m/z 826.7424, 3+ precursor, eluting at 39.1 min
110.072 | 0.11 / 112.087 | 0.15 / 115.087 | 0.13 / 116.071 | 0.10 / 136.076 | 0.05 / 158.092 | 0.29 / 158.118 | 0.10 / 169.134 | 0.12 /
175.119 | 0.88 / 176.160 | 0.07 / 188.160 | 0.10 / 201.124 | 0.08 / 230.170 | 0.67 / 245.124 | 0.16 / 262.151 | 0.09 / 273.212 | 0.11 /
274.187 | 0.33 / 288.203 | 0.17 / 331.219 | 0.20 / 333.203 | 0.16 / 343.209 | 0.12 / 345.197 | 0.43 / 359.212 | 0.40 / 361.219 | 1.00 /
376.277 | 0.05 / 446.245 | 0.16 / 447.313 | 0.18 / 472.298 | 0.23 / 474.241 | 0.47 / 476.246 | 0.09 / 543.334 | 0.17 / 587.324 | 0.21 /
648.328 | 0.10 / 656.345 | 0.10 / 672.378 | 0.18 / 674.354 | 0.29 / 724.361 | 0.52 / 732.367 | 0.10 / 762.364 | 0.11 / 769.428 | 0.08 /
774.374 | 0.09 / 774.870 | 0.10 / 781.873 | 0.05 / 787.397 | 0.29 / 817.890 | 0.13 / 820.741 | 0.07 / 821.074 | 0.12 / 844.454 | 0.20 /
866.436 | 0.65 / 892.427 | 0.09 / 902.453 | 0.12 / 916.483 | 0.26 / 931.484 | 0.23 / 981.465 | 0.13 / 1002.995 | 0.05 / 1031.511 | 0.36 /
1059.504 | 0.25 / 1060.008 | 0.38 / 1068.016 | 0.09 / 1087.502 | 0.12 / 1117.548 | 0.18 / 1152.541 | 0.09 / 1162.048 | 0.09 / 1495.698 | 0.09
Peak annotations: 361.219: y3, 175.119: y1, 230.170: cleaved tag, 724.361: y14^2, 474.241: b2, 345.197: b1, 1060.008: b18^2 M+1, 1031.511: b7, 158.092: y1-17, 674.354: b4, 916.483: b6, 1059.504: b18^2, 931.484: y9, 587.324: b3, 844.454: y8, 1117.548: y11, 446.245: a2, 245.124: y2-17, 112.087: imm(R-17), 817.890: b13^2, 343.209: y3-18, 821.074: prec-17^3, 648.328: y6, 656.345: b4-18, 774.870: b12^2 M+1, 774.374: b12^2, 262.151: y2, 476.246: y4, 201.124: LS internal, 769.428: b5-18, 820.741: prec-18^3, 781.873: y15^2, 1002.995: y19^2
Best candidate: [TMT6plex]-DELSLEDSSRGESPVTADVSR
Chance of being right: 99%
Not ruled out: n/a
Modified residues: a TMT 6/10/11-plex tag on the N-terminus; Monoisotopic mass: 2477.2084 Da; Precursor error: -1.2 ppm; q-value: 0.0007; From protein: Stromal interaction molecule 2 (Stim2, P83093); Neutral mass: 2477.205 Da
Probably mixed in: [TMT6plex]-ELAEDGYSGVEVR/2 at m/z 826.92, with 274.187: y2, 472.298: b2, 543.334: b3, 672.378: b4, 866.436: y8, 981.465: y9

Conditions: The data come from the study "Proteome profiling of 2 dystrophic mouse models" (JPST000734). Sample: Mus musculus. Conditions of this sample: strain: C57BL/6 background; material: tibialis anterior muscle; health: mixed: healthy and Duchenne muscular dystrophy models; multiplexed genotypes: wild type, mdx, mdx52 (3 mice each); fraction: IEF fraction 07. The peptides result from digestion with trypsin. Run on Q Exactive, fragmented with HCD.